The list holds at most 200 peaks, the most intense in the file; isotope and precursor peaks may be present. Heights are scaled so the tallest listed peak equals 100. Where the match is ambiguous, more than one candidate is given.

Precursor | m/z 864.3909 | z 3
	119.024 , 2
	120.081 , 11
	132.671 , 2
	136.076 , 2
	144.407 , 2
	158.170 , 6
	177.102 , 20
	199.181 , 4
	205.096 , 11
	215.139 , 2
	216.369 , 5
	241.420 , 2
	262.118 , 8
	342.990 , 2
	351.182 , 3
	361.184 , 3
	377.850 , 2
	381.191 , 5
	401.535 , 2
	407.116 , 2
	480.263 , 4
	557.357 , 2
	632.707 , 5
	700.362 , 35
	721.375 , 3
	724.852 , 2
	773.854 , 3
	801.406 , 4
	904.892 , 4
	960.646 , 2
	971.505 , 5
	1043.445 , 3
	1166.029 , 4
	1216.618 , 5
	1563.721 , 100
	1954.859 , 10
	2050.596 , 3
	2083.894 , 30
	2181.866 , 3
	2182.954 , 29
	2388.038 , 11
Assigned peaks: 1563.721 (y14), 1954.859 (y17 +FED), 2083.894 (y18 +E), 2182.954 (y19 +V), 205.096 (b2 +GF), 262.118 (b3 +G), 2388.038 (b21), 773.854 (y14-NH3++), 177.102 (a2), 120.081 (immonium F), 136.076 (immonium Y)
Best hit: GFGFVEFEDPRDADDAVYELDGK, very likely, 90%
Formula: C116H163N27O41; Precursor mass error: +0.3 ppm

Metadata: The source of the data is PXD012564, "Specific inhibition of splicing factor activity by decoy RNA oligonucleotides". Derived from Homo sapiens. Sample details: strain: HEK293; material: nuclear extract; extract: biotinylated RNA oligonucleotide pull-down. Proteolysis: trypsin. Tandem mass spectra were obtained on Q Exactive. Fragment m/z values are singly charged equivalents where a charge could be assigned, and as recorded otherwise.